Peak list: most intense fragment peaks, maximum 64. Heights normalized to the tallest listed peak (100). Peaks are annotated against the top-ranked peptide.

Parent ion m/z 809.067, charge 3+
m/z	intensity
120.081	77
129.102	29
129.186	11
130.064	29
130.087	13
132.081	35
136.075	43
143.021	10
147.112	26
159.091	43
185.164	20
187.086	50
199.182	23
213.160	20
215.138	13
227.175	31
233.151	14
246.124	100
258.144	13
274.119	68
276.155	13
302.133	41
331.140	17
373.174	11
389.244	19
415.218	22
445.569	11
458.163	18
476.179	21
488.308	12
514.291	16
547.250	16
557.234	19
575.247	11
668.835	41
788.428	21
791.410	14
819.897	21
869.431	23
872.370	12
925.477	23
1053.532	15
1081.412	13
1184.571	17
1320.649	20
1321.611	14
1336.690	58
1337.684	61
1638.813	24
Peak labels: 246.124 a2; 274.119 b2; 1337.684 y10 isotope; 1336.690 y10; 159.091 imm. W; 302.133 SDV internal; 668.835 y10²⁺; 129.102 y1-H2O; 147.112 y1; 869.431 y14²⁺; 925.477 y7; 415.218 SDVI internal; 788.428 y6; 476.179 b4; 819.897 y13²⁺; 213.160 VI internal; 185.164 VI-CO internal; 389.244 y3; 557.234 b5-H2O; 458.163 b4-H2O; 547.250 a5; 1053.532 y8; 130.087 y1-NH3; 276.155 y2; 258.144 y2-H2O; 488.308 y4; 575.247 b5
Match: SWSDVIVAC(cam)APWQHWNVLEK (99%)
Modified residues: carbamidomethylation on C9; Chemical formula: C112H161N29O30S; Share of listed intensity explained: 61%; Backbone bonds with an ion: 13 of 19; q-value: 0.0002; Neutral mass: 2424.179 Da

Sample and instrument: The analysed material came from Homo sapiens. Experimental condition: material: L-PRF conditioned medium; extract: conditioned medium, 3 kDa ultrafiltration. Protein cleavage by trypsin. MS2 spectra: HCD, acquired on LTQ Orbitrap Elite.